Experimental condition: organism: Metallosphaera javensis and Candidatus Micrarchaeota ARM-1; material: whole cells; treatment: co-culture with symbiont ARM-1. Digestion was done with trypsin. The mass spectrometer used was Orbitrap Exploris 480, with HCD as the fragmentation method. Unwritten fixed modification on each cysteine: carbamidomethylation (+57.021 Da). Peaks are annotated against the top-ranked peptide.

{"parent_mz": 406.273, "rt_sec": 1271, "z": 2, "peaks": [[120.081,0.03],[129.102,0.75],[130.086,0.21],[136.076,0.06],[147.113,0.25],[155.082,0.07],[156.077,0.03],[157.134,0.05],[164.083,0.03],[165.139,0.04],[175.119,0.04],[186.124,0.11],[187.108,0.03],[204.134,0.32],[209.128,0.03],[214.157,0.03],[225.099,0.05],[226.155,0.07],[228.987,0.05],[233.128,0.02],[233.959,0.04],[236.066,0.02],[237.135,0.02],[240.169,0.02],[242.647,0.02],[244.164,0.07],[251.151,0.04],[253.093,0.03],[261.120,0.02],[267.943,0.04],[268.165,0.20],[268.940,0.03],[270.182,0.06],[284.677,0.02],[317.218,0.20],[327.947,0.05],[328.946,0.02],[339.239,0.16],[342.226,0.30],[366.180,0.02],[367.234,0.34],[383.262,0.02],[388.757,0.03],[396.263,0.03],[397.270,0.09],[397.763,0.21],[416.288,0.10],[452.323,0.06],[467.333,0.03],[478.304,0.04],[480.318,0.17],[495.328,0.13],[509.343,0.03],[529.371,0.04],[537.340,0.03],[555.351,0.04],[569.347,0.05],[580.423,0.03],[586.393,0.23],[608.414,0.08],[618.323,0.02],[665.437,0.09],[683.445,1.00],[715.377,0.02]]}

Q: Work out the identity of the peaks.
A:
y1 +K	147.113
y2 +G	204.134
y3 +I	317.218
y4 +V	416.288
y5 +L	529.371
y6 +G	586.393
y7 +P	683.445
y7(2+)	342.226
b2 +KP	226.155
b4 +GL	396.263
b5 +V	495.328
b6 +I	608.414
b7 +G	665.437
y1-18	129.102
y1-17	130.086
y2-18	186.124
y2-17	187.108
b2-17	209.128
b5-17	478.304
a5	467.333
prec-18(2+)	397.270
prec-17(2+)	397.763
internal-PG	155.082
internal-PGL	268.165
internal-GLV	270.182
internal-PGLV	367.234
internal-PGLVI	480.318
internal-PGLVIG	537.340

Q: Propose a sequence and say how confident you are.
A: KPGLVIGK
Chance of being right: 0.99
Other possibilities: -